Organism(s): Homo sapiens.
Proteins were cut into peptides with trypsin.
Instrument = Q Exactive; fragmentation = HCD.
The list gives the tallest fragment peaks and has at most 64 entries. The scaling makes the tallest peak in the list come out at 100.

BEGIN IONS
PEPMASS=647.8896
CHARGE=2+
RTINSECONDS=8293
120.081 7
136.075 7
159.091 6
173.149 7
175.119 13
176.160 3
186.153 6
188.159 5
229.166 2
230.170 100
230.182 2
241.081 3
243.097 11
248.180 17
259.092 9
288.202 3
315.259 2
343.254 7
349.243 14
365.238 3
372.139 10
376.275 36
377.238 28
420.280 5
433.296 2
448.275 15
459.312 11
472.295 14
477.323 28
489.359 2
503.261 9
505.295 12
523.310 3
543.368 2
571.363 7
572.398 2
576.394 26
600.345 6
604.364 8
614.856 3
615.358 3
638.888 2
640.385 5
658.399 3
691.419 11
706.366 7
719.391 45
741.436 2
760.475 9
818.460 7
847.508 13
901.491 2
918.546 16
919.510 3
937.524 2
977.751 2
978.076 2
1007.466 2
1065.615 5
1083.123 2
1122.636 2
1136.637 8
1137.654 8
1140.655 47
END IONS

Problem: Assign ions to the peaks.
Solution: [(376.28, "y1 +K(tmt)"), (477.32, "y2 +T"), (576.39, "y3 +V"), (691.42, "y4 +D"), (847.51, "y6 +GV"), (918.55, "y7 +A"), (377.24, "b1 +(tmt)-F"), (448.28, "b2 +A"), (505.30, "b3 +G"), (604.36, "b4 +V"), (719.39, "b5 +D"), (818.46, "b6 +V"), (919.51, "b7 +T"), (459.31, "y2-H2O"), (901.49, "b7-H2O"), (349.24, "a1"), (420.28, "a2"), (638.89, "prec-H2O(2+)"), (120.08, "immonium F"), (230.17, "tag ion")]

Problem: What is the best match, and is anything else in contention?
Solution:
#1 (tmt)-FAGVDVTK(tmt) [high]

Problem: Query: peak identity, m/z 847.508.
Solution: That's y6 at m/z 847.508, in other words the last 6 residues (GVDVTK), charge 1+.